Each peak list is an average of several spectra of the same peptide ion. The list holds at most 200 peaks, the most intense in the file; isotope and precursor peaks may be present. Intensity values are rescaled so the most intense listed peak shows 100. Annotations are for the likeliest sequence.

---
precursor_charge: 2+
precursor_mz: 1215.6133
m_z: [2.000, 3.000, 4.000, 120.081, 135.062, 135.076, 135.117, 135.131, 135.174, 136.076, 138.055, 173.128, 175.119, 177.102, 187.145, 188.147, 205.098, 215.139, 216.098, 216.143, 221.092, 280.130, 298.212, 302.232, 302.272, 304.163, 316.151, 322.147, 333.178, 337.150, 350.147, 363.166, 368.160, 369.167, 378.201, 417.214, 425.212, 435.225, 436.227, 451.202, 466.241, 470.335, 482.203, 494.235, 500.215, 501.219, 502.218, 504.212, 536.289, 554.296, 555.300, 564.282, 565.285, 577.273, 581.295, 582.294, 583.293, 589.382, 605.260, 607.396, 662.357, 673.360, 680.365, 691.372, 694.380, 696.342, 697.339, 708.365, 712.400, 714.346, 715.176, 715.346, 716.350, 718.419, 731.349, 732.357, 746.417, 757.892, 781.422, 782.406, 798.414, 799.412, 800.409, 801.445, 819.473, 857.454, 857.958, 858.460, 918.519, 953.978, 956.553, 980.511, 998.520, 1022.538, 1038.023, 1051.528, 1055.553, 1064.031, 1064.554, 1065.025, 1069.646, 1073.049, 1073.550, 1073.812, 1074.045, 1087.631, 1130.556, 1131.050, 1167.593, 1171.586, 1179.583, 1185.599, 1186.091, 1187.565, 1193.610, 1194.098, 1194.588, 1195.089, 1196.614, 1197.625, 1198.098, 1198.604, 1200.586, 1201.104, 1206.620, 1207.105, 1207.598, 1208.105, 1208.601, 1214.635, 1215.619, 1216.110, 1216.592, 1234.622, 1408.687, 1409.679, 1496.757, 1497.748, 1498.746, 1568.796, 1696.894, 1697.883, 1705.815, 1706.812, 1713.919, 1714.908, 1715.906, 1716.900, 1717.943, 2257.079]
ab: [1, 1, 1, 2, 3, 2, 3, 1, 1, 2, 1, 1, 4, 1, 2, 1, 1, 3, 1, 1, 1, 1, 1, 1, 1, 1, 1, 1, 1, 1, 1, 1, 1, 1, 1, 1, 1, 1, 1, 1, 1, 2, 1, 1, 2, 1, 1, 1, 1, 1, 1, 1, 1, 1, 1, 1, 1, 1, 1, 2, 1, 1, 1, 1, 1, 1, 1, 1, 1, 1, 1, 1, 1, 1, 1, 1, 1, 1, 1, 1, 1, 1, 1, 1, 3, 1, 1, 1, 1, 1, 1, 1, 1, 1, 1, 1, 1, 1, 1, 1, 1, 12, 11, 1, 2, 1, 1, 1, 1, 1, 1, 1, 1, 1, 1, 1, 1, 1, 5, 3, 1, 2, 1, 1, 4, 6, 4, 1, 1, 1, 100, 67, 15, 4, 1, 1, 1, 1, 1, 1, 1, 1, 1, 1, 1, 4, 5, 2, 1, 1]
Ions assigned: 175.119 y1 | 425.212 y3 | 581.295 y5 | 694.380 y6 | 781.422 y7 | 1196.614 y11 | 1408.687 y13 | 1073.049 y20²⁺ | 1130.556 y21²⁺ | 494.235 b5 | 708.365 b7 | 1022.538 b10 | 1234.622 b12 | 953.978 b19²⁺ | 564.282 y5-NH3 | 1064.554 y10-H2O | 1179.583 y11-NH3 | 696.342 y13-NH3²⁺ | 1705.815 y16-NH3 | 1064.031 y20-H2O²⁺ | 577.273 b6-H2O | 1038.023 b21-H2O²⁺ | 466.241 a5 | 680.365 a7 | 1206.620 precursor-H2O²⁺ | 1207.105 precursor-NH3²⁺ | 1215.619 precursor²⁺ | 136.076 imm Y | 565.285 y5-NH3+i | 1073.550 y20²⁺+i | 1074.045 y20²⁺+2i | 1131.050 y21²⁺+i | 1197.625 y11+i | 1207.598 precursor-NH3²⁺+i | 1208.105 precursor-NH3²⁺+2i | 1208.601 precursor-NH3²⁺+3i | 1216.110 precursor²⁺+i | 1216.592 precursor²⁺+2i | 1409.679 y13+i | 1706.812 y16-NH3+i
Best candidate: IGDAHTIGTRPDNGMLSLGVSYR
Match confidence: fairly high, 90%
Mods: none
Cleavages seen: 12 of 22
Protein match: Outer membrane protein A (ompA, P0A910)
Position in protein: 168-190
Protein's organism: Escherichia coli
Residues whose order the peaks leave open: I1-G2, A4-H5, T6-I7, G8-R10, P11-D12, N13-L16, S21-Y22

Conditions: The origin of the sample is Escherichia coli. MS/MS fragmentation: HCD.